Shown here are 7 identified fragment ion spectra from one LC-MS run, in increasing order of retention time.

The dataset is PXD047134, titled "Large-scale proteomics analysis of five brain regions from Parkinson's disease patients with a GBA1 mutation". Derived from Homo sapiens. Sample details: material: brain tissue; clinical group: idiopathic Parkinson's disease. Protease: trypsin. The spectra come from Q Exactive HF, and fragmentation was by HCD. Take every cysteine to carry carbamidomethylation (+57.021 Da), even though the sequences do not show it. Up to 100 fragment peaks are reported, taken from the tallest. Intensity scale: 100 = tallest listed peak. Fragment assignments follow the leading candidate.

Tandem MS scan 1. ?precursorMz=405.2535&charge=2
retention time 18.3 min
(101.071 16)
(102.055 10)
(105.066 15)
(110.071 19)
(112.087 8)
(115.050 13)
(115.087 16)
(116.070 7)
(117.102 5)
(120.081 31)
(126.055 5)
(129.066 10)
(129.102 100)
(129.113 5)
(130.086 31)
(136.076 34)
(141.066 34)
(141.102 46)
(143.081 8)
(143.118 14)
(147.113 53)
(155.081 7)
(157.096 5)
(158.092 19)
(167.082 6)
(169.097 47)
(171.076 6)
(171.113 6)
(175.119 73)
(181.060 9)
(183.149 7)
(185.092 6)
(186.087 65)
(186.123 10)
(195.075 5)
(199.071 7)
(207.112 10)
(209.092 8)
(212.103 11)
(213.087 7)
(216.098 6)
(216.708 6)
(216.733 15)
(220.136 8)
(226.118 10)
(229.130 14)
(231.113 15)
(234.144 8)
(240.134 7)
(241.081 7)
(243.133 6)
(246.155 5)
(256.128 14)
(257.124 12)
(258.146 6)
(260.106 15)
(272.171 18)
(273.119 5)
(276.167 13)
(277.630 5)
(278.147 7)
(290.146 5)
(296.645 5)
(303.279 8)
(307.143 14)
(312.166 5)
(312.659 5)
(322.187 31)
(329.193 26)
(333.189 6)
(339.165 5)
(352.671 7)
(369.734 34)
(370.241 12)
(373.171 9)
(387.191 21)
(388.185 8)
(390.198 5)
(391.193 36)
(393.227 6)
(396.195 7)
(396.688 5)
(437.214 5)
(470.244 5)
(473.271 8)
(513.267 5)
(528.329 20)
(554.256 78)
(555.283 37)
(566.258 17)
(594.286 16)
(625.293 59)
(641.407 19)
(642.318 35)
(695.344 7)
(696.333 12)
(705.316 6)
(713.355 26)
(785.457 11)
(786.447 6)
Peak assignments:
175.12 y1 +R
272.17 y2 +P
528.33 y4 +QK
641.41 y5 +L
369.73 y6^2 +P
169.10 b2 +AP
158.09 y1-NH3
141.10 a2
101.07 imm(Q)
112.09 imm(R-NH3)
129.11 imm(R)
Possible sequences:
#1 APLQKPR | 98%

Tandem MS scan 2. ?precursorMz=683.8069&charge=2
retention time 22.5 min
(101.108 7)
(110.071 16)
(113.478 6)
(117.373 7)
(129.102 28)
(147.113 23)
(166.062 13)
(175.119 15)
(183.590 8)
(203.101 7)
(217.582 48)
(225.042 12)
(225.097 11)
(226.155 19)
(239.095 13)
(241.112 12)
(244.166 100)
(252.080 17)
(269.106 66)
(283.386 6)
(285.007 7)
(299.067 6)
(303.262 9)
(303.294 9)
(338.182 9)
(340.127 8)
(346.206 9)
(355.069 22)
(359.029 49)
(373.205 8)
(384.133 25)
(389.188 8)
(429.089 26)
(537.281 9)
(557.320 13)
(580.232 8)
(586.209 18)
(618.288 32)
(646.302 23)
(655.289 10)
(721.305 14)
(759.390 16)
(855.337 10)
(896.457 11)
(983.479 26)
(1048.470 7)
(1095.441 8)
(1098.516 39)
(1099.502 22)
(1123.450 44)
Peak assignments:
147.11 y1 +K
244.17 y2 +P
373.21 y3 +E
646.30 y6 +GSE
759.39 y7 +L
896.46 y8 +H
983.48 y9 +S
1098.52 y10 +D
618.29 y11^2 +H
269.11 b2 +MH
384.13 b3 +D
721.31 b6 +SHL
1123.45 b10
129.10 y1-H2O
226.16 y2-H2O
241.11 a2
225.10 internal-SH
338.18 internal-SHL
340.13 internal-HDS
101.11 imm(K)
110.07 imm(H)
Possible sequences:
#1 MHDSHLGSEEPK | 99%

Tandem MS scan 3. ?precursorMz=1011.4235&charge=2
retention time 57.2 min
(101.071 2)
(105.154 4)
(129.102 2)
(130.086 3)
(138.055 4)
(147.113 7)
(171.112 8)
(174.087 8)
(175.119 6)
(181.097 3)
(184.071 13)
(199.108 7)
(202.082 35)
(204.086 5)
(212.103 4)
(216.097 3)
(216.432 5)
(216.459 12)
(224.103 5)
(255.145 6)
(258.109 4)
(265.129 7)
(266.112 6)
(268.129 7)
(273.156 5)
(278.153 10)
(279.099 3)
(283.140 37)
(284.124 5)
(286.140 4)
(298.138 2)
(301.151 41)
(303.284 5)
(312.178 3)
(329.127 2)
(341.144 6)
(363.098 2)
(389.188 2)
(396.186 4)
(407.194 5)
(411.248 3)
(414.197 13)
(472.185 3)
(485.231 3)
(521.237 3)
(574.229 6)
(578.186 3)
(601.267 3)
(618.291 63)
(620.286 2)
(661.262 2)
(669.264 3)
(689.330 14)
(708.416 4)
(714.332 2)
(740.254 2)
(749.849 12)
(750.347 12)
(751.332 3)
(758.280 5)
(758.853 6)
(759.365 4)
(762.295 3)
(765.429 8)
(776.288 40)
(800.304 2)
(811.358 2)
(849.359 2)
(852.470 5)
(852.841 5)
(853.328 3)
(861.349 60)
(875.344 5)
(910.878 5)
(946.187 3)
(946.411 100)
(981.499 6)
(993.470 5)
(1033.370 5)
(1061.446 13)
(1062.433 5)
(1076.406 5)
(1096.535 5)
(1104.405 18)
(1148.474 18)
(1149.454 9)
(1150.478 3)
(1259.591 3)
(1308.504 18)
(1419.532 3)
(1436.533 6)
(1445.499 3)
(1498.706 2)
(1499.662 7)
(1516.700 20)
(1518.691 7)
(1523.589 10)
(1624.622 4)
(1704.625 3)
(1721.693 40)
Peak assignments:
147.11 y1 +K
278.15 y2 +M
407.19 y3 +E
521.24 y4 +N
618.29 y5 +P
689.33 y6 +A
849.36 y7 +C
946.41 y8 +P
1061.45 y9 +D
1148.47 y10 +S
1308.50 y11 +C
1436.53 y12 +Q
1523.59 y13 +S
762.30 y13^2
1624.62 y14 +T
1721.69 y15 +P
861.35 y15^2
910.88 y16^2 +V
202.08 b2 +NS
301.15 b3 +V
714.33 b7
129.10 y1-H2O
130.09 y1-NH3
389.19 y3-H2O
601.27 y5-NH3
1419.53 y12-NH3
852.84 y15-NH3^2
184.07 b2-H2O
283.14 b3-H2O
284.12 b3-NH3
174.09 a2
273.16 a3
171.11 internal-PT-CO
181.10 internal-PT-H2O
199.11 internal-PT
212.10 internal-PN
216.10 internal-SQ
268.13 internal-PTS-H2O
286.14 internal-PTS
329.13 internal-PCA
341.14 internal-PNE
363.10 internal-CSD
414.20 internal-PTSQ
472.19 internal-PNEM
574.23 internal-PTSQC
661.26 internal-PTSQCS
669.26 internal-PCAPNE
101.07 imm(Q)
Possible sequences:
#1 NSVPTSQCSDPCAPNEMK | 99%

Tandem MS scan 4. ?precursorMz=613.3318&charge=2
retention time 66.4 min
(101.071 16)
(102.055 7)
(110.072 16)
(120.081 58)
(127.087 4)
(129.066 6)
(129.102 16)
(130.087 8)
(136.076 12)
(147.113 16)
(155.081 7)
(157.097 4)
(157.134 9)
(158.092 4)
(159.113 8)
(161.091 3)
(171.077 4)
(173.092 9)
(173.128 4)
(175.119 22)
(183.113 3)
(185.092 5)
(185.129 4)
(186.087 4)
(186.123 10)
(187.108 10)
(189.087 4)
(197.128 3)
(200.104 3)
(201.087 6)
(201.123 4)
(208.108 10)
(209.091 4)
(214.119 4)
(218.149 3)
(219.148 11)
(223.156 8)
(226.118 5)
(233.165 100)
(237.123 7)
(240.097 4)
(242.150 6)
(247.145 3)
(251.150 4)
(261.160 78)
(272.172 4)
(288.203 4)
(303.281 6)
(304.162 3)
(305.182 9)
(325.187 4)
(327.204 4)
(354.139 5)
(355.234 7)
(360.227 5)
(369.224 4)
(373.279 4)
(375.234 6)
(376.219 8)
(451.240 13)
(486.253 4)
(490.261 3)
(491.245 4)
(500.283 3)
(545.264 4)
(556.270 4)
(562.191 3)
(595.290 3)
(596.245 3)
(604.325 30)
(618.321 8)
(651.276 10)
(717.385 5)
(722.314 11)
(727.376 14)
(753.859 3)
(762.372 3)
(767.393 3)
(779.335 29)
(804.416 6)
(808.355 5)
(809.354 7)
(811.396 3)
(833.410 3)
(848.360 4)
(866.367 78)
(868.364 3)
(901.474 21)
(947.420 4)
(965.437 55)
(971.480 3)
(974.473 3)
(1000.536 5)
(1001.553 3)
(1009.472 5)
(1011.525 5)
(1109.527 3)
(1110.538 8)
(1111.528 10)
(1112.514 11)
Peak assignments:
175.12 y1 +R
375.23 y3 +TV
490.26 y4 +D
618.32 y5 +Q
717.39 y6 +V
804.42 y7 +S
901.47 y8 +P
451.24 y8^2
1000.54 y9 +V
226.12 b2 +QP
325.19 b3 +V
158.09 y1-NH3
208.11 b2-H2O
209.09 b2-NH3
833.41 b8-H2O
101.07 a1
604.33 prec-H2O^2
Possible sequences:
#1 QPVPSVQDTVR | 99%
Probably mixed in: LFVSGACDASAK, 2+, precursor 613.30. Ions: y1 147.11, y2 218.15, b2 261.16, y3 305.18, b3 360.23, y4 376.22, y5 491.25, y6 651.28, y7 722.31, y8 779.34, y9 866.37, y10 965.44

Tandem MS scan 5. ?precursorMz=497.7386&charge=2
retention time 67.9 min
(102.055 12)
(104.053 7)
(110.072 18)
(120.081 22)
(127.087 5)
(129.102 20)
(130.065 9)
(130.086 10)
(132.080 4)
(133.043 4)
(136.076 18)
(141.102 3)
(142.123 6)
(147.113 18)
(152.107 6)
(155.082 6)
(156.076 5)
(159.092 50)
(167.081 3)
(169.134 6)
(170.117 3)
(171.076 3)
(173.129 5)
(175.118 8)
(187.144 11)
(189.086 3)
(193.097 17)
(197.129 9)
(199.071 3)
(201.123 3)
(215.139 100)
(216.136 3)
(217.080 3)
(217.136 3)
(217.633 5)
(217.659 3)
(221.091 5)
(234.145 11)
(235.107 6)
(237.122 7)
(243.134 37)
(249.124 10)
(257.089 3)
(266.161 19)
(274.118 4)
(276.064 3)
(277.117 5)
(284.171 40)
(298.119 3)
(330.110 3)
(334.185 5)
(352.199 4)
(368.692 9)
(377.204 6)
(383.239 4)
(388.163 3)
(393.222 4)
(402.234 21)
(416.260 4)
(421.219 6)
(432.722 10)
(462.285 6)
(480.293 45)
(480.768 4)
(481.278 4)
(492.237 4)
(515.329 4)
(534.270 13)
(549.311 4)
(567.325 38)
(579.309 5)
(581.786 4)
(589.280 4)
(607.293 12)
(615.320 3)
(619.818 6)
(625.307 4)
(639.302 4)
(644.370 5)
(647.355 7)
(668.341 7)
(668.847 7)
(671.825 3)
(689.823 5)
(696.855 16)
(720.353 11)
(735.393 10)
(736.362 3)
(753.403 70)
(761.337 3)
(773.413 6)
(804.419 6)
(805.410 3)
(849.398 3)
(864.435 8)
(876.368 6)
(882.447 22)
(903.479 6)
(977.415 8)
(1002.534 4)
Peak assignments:
147.11 y1 +K
534.27 y4 +NCI
647.36 y5 +I
217.08 b2 +ES
129.10 y1-H2O
130.09 y1-NH3
199.07 b2-H2O
330.11 b3-H2O
102.06 a1
189.09 a2
104.05 imm(M)
133.04 imm(C(cam))
Possible sequences:
#1 ESMINCIK | 90%
Probably mixed in: LEWSPVHK, 2+, precursor 498.27. Ions: b2 243.13, y2 284.17, y3 383.24, y4 480.29, y5 567.33, y6 753.40, y7 882.45

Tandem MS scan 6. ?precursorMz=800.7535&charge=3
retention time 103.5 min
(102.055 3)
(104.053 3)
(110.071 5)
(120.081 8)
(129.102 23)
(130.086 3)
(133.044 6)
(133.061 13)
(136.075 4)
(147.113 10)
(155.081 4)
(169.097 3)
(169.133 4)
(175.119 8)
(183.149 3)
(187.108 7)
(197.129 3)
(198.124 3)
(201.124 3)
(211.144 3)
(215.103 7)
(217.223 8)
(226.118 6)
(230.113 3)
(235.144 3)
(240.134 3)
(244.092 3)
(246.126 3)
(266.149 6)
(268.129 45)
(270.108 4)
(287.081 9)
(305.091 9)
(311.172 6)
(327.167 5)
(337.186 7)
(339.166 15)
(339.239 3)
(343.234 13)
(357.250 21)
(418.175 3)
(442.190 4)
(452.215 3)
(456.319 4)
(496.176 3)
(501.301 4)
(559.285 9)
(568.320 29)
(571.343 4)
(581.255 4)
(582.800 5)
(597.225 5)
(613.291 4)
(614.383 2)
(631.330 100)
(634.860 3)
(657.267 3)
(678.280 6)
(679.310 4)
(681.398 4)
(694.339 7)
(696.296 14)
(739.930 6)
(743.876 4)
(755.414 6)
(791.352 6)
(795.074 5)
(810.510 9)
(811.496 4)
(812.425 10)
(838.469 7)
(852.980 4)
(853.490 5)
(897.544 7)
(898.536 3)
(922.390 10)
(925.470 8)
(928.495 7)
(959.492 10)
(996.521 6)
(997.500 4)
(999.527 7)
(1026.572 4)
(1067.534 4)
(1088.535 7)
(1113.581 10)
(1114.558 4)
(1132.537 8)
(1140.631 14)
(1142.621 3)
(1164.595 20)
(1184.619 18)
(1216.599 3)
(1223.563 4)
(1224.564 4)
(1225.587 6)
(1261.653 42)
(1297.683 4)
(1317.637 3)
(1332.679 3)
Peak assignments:
147.11 y1 +K
343.23 y3 +PV
501.30 y5 +SA
614.38 y6 +I
810.51 y8 +PV
897.54 y9 +S
1026.57 y10 +E
1140.63 y11 +N
634.86 y12^2 +K
739.93 y14^2 +PL
852.98 y16^2 +PE
244.09 b2 +DQ
496.18 b4 +DH
597.23 b5 +T
696.30 b6 +V
922.39 b8 +PE
1132.54 b10 +PL
129.10 y1-H2O
130.09 y1-NH3
678.28 b6-H2O
679.31 b12-NH3^2
795.07 prec-NH3^3
102.06 imm(E)
110.07 imm(H)
Possible sequences:
#1 DQDHTVPEPLKNESPVISAPVK | 99%

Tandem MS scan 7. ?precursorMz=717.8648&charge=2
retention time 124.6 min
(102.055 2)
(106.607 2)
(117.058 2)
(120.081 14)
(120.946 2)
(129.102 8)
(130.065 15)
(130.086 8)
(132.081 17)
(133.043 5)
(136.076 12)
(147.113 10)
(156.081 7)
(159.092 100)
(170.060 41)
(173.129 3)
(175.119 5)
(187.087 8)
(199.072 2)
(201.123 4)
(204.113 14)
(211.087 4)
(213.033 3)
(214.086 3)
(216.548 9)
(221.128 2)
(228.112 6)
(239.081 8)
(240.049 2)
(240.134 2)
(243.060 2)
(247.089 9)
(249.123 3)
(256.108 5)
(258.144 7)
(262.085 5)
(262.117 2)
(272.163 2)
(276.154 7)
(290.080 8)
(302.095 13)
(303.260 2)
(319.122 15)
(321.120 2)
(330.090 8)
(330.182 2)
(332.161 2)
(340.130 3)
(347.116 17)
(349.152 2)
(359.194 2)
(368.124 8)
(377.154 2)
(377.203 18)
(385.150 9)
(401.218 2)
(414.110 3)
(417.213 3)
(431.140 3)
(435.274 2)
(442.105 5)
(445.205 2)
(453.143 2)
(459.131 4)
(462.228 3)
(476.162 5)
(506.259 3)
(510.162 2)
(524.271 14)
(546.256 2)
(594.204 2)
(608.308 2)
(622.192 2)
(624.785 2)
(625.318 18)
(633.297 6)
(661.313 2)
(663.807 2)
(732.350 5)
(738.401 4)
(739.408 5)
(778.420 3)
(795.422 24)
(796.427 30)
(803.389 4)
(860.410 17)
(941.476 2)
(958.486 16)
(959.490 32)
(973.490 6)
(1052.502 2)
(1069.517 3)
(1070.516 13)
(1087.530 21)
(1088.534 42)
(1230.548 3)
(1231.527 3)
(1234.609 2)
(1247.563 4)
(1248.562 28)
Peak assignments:
175.12 y1 +R
661.31 y5
732.35 y6 +A
803.39 y7 +A
860.41 y8 +G
973.49 y9 +L
1087.53 y10 +N
1234.61 y11 +F
201.12 b2 +IS
462.23 b4 +FN
1069.52 y10-H2O
1070.52 y10-NH3
330.18 b3-H2O
445.21 b4-NH3
173.13 a2
102.06 imm(E)
120.08 imm(F)
Possible sequences:
#1 ISFNLGAAEEVER | 90%
Probably mixed in: WCEYGLTFTEK, 2+, precursor 717.32. Ions: y1 147.11, y2 276.15, b2 347.12, y3 377.20, b3 476.16, y4 524.27, y5 625.32, y6 738.40, y7 795.42, y8 958.49, y10 1247.56